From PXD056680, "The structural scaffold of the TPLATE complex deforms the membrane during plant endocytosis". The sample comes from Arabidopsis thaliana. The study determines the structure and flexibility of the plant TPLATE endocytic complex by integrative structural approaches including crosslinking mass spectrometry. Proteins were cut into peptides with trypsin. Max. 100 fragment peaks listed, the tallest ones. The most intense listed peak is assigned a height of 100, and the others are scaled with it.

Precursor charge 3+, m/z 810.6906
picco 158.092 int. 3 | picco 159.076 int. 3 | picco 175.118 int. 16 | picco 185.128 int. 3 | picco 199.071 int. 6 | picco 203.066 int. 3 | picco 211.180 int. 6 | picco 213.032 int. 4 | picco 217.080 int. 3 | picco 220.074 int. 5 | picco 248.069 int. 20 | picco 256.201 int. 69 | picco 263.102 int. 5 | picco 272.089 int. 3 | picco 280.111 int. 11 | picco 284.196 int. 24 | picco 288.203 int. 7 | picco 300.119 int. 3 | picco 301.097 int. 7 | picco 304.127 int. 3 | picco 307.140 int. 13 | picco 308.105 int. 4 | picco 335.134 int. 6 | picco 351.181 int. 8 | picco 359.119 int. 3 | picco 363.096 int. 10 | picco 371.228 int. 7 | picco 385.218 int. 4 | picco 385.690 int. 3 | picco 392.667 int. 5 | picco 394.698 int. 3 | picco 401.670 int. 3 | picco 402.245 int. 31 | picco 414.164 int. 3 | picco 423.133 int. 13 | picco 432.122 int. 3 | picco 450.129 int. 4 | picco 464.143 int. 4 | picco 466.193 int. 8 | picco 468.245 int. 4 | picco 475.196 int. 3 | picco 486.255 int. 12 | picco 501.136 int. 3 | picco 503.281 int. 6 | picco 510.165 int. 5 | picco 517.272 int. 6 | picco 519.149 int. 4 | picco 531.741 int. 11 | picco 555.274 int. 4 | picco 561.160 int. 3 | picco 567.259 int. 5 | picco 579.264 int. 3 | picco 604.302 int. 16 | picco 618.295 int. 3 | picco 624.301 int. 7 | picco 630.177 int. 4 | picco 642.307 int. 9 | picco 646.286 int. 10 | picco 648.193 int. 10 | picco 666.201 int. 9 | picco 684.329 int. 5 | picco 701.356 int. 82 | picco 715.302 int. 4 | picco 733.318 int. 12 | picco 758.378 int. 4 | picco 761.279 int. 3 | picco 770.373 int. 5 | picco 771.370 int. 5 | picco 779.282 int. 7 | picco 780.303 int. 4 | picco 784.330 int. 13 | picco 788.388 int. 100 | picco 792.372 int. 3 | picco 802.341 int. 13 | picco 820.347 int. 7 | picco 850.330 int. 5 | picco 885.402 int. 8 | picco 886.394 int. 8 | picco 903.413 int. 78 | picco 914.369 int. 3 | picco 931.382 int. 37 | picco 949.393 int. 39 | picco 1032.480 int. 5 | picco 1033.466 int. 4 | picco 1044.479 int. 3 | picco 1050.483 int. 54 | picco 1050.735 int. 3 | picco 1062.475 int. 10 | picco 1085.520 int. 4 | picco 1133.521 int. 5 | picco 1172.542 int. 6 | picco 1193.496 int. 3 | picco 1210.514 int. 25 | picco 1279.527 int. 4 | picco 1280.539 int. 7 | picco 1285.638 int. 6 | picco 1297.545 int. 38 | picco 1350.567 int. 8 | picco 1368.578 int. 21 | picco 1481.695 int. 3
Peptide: [Carbamidomethyl]-LISDC[Carbamidomethyl]SSEIASC[Carbamidomethyl]FDSPSDNLR (60%)
Annotated peaks: y_1-17 = 158.092, internal-AS = 159.076, y_1 = 175.118, internal-IA = 185.128, internal-SE-18 = 199.071, internal-SD = 203.066, internal-SE = 217.080, internal-C[Carbamidomethyl]S-28 = 220.074, internal-C[Carbamidomethyl]S = 248.069, a_2 = 256.201, internal-FD = 263.102, internal-C[Carbamidomethyl]F-28 = 280.111, b_2 = 284.196, y_2 = 288.203, internal-DSP = 300.119, internal-C[Carbamidomethyl]F = 308.105, y_6(2+) = 351.181, internal-SDC[Carbamidomethyl] = 363.096, b_3 = 371.228, y_3-17 = 385.218, y_7-18(2+) = 385.690, y_7(2+) = 394.698, y_3 = 402.245, internal-PSDN = 414.164, internal-C[Carbamidomethyl]FD = 423.133, internal-SDC[Carbamidomethyl]S = 450.129, internal-C[Carbamidomethyl]SSE = 464.143, b_4-18 = 468.245, b_4 = 486.255, internal-SC[Carbamidomethyl]FD = 510.165, y_4 = 517.272, y_5 = 604.302, a_5 = 618.295, b_5 = 646.286, y_6-17 = 684.329, y_6 = 701.356, b_6-18 = 715.302, b_6 = 733.318, y_7-18 = 770.373, y_7 = 788.388, b_7-18 = 802.341, b_7 = 820.347, y_8-18 = 885.402, y_8-17 = 886.394, y_8 = 903.413, b_8-18 = 931.382, b_8 = 949.393, y_9-18 = 1032.480, y_9-17 = 1033.466, y_9 = 1050.483, b_9 = 1062.475, b_10 = 1133.521, y_10-17 = 1193.496, y_10 = 1210.514, y_11-18 = 1279.527, y_11 = 1297.545, y_12-18 = 1350.567, y_12 = 1368.578